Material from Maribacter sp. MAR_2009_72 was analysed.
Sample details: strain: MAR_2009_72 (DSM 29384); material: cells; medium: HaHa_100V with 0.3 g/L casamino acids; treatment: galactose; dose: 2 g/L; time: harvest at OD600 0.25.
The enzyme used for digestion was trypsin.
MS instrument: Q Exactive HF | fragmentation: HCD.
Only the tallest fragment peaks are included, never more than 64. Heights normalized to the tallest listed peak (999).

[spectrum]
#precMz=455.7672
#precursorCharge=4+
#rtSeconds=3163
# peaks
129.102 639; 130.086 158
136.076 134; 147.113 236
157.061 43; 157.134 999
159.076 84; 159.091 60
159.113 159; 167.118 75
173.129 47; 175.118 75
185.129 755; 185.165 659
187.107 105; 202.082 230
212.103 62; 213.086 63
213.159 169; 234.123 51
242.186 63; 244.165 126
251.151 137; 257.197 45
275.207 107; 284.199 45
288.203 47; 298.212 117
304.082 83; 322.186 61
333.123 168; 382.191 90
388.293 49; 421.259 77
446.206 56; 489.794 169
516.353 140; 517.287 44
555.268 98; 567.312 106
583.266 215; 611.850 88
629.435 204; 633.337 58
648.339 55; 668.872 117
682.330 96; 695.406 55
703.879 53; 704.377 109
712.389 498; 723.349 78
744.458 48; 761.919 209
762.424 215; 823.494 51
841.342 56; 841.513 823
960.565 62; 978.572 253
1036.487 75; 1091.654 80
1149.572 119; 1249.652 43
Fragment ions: 147.113 (y1); 275.207 (y2); 388.293 (y3); 516.353 (y5); 629.435 (y6); 744.458 (y7); 841.513 (y8); 421.259 (y8++); 978.572 (y9); 489.794 (y9++); 1091.654 (y10); 611.850 (y11++); 668.872 (y12++); 712.389 (y13++); 761.919 (y14++); 185.129 (b2); 298.212 (b3); 129.102 (y1-H2O); 130.086 (y1-NH3); 257.197 (y2-H2O); 823.494 (y8-H2O); 960.565 (y9-H2O); 703.879 (y13-NH3++); 167.118 (b2-H2O); 157.134 (a2); 159.113 (internal VS-CO); 185.165 (internal LV-CO); 187.107 (internal VS); 202.082 (internal SN); 213.086 (internal PD); 213.159 (internal LV); 242.186 (internal LK); 251.151 (internal LH); 284.199 (internal ALV); 333.123 (internal SNM); 382.191 (internal MLH); 446.206 (internal SNML); 567.312 (internal PDIGAL); 762.424 (y14++ M+1)
Best hit: IALVSNMLHPDIGALKK (confidence 99%)
Elemental formula: C82H142N22O22S
Theoretical neutral mass: 1819.0390 Da
Precursor error: +0.4 ppm
Intensity explained: 81%
Measured neutral mass: 1819.040 Da